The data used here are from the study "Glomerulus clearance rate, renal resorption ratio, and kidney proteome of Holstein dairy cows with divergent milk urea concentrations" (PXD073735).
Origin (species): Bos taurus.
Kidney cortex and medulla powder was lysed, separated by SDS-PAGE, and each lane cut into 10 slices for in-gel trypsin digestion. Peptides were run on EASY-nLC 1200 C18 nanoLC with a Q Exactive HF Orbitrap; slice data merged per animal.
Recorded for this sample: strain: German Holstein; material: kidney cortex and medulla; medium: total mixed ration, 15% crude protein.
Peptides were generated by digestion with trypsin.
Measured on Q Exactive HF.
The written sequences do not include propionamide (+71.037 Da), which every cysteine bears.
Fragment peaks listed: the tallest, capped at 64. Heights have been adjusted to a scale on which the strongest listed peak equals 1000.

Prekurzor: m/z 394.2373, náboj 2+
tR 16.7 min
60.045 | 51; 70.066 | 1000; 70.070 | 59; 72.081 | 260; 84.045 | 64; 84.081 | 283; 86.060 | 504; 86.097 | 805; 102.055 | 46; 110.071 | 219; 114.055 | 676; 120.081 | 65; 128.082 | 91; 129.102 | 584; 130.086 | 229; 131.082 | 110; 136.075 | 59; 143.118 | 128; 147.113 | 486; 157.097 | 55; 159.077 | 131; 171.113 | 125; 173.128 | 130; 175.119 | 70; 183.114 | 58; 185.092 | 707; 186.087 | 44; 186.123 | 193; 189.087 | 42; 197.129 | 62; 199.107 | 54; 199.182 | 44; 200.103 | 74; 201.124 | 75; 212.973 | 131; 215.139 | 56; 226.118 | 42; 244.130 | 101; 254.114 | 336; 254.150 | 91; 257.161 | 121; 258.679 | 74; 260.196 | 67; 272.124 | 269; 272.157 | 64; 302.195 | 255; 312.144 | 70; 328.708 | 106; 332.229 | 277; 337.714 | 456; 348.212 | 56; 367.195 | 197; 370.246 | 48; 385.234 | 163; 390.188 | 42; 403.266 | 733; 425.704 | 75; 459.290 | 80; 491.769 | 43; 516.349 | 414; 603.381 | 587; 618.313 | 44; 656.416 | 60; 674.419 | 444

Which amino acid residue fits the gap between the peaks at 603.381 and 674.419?
The residue mass of alanine (A) is 71.037, which matches the gap of 71.038.

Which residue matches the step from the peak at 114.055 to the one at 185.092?
A difference of 71.037 is observed; it matches alanine (A), residue mass 71.037.

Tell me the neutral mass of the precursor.
Applying (m/z − 1.00728) × 2 yields 786.460 Da.

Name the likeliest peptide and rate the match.
* [Acetyl]-AASLAGKK (high, 99%)

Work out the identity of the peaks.
147.113 -> y1, 332.229 -> y3, 403.266 -> y4, 516.349 -> y5, 258.679 -> y5^2, 603.381 -> y6, 302.195 -> y6^2, 674.419 -> y7, 337.714 -> y7^2, 114.055 -> b1, 185.092 -> b2, 272.124 -> b3, 129.102 -> y1-18, 130.086 -> y1-17, 328.708 -> y7-18^2, 254.114 -> b3-18, 367.195 -> b4-18, 86.060 -> a1, 157.097 -> a2, 244.130 -> a3, 385.234 -> p-18^2, 131.082 -> AS-28 internal, 159.077 -> AS internal, 173.128 -> SL-28 internal, 183.114 -> SL-18 internal, 186.123 -> GK internal, 201.124 -> SL internal, 257.161 -> AGK internal, 370.246 -> LAGK internal, 60.045 -> imm(S), 84.081 -> imm(K-17), 86.097 -> imm(L/I)